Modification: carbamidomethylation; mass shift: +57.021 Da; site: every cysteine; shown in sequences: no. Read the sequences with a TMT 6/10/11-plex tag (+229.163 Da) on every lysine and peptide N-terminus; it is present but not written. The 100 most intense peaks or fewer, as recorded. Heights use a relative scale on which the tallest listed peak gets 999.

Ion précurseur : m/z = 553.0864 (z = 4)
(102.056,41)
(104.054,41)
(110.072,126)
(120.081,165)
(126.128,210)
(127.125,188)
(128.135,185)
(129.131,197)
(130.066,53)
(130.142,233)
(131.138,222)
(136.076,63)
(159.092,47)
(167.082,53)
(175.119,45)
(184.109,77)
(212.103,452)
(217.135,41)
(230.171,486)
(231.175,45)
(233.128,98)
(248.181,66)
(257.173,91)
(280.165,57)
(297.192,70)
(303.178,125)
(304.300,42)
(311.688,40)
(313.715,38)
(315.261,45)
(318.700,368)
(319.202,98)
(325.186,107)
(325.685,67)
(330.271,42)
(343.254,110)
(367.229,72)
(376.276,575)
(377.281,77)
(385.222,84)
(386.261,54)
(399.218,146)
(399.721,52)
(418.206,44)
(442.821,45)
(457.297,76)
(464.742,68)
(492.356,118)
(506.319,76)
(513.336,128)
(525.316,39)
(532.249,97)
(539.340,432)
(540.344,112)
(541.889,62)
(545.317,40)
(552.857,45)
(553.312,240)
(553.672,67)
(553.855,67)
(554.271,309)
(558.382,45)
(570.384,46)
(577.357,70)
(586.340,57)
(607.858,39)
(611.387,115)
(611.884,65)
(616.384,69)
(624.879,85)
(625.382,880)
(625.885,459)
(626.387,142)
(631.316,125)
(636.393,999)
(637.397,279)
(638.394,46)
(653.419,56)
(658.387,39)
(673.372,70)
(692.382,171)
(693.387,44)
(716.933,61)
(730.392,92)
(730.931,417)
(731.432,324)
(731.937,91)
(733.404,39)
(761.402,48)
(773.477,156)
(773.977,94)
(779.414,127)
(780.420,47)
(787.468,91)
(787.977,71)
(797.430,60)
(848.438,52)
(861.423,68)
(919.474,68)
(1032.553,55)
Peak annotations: 636.393 (y(3)), 625.382 (b(7)^2), 376.276 (y(1)), 230.171 (intact tag), 625.885 (b(7)^2 isotope), 212.103 (PN internal), 539.340 (y(2)), 730.931 (b(9)^2), 318.700 (y(3)^2), 731.432 (b(9)^2 isotope), 637.397 (y(3) isotope), 130.142 (reporter ion), 131.138 (reporter ion), 126.128 (reporter ion), 129.131 (reporter ion), 127.125 (reporter ion), 128.135 (reporter ion), 692.382 (b(4)), 626.387 (b(7)^2 2nd isotope), 779.414 (b(5)), 540.344 (y(2) isotope), 343.254 (b(1)), 325.186 (PNI internal), 319.202 (y(3)^2 isotope), 731.937 (b(9)^2 2nd isotope), 787.468 (b(10)^2), 377.281 (y(1) isotope), 184.109 (PN-28 internal), 506.319 (b(2)), 787.977 (b(10)^2 isotope), 577.357 (b(3)), 136.076 (immonium Y), 761.402 (b(5)-18), 780.420 (b(5) isotope), 315.261 (a(1)), 558.382 (SLK internal), 231.175 (intact tag isotope), 693.387 (b(4) isotope)
ID: IYADSLKPNIPYK [firm]
Mods: only the fixed ones
Elemental formula: C96[13C]12H172N19[15N]3O26
Mass error: +1.7 ppm
Explained intensity: 65%
Bonds covered: 10 of 12
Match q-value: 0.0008
Neutral mass: 2208.316 Da

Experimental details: The specimen is from Rattus norvegicus. The sample: material: adenohypophysis; multiplexed conditions: negative control and GnRH (gonadorelin) treated. Peptides were generated by digestion with trypsin. Mass spectrometer: Q Exactive HF. Fragmentation method: HCD.